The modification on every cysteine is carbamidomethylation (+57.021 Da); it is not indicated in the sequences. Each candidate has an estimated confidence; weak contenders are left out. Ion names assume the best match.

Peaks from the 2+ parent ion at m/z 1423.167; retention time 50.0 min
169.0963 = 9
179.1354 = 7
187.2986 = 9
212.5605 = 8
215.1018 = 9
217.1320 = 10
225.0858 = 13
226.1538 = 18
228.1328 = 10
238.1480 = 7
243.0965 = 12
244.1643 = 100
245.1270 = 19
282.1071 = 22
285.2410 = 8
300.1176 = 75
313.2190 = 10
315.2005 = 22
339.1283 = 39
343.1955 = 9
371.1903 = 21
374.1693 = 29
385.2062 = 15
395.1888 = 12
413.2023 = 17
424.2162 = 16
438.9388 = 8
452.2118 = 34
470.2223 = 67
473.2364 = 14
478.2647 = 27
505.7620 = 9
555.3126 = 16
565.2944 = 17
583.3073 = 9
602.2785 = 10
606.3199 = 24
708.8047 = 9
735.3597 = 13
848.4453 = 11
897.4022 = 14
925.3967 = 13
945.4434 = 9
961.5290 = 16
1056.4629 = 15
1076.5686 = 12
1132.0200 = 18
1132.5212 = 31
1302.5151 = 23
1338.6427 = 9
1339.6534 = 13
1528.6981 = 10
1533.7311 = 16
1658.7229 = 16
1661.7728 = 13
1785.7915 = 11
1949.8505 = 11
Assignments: 169.10 [int AP] | 215.10 [a2] | 217.13 [int PF-CO] | 225.09 [b2-H2O] | 226.15 [y2-H2O] | 228.13 [int GIG] | 243.10 [b2] | 244.16 [y2] | 245.13 [int PF] | 282.11 [b3-H2O] | 300.12 [b3] | 315.20 [y3] | 371.19 [int LEQ] | 374.17 [int PFE] | 385.21 [a4] | 395.19 [b4-H2O] | 413.20 [b4] | 452.21 [b5-H2O] | 470.22 [b5] | 473.24 [int PFEV] | 478.26 [y4] | 555.31 [a6] | 565.29 [b6-H2O] | 583.31 [b6] | 602.28 [int PFEVE] | 606.32 [y5] | 735.36 [y6] | 848.45 [y7] | 945.44 [y16²⁺] | 961.53 [y8] | 1076.57 [y9] | 1132.02 [y19²⁺] | 1132.52 [y19²⁺ 13C] | 1338.64 [y11] | 1339.65 [y11 13C] | 1661.77 [y14]
Peptide: [Acetyl]-AEGIGLPFEVEEGHFDDILEQYAPK (confidence 90%)
Modified residues: acetylation on the N-terminus | Molecular formula: C130H189N29O43 | Theoretical neutral mass: 2844.3494 Da | Matched intensity: 74% | Bond coverage: 16 of 24 | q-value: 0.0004 | From protein: Candidate alpha,alpha-trehalase Glycoside hydrolase family 37 (Fjoh_1262, A5FKH1) | Residues: 302-326

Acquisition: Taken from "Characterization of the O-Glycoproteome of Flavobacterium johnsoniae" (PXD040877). The sample was taken from Flavobacterium johnsoniae UW101. Experimental condition: strain: UW101; material: soluble fraction; extract: SDS-PAGE gel bands, trypsin digest. Proteins were proteolysed with trypsin. Instrument | Orbitrap Fusion Lumos.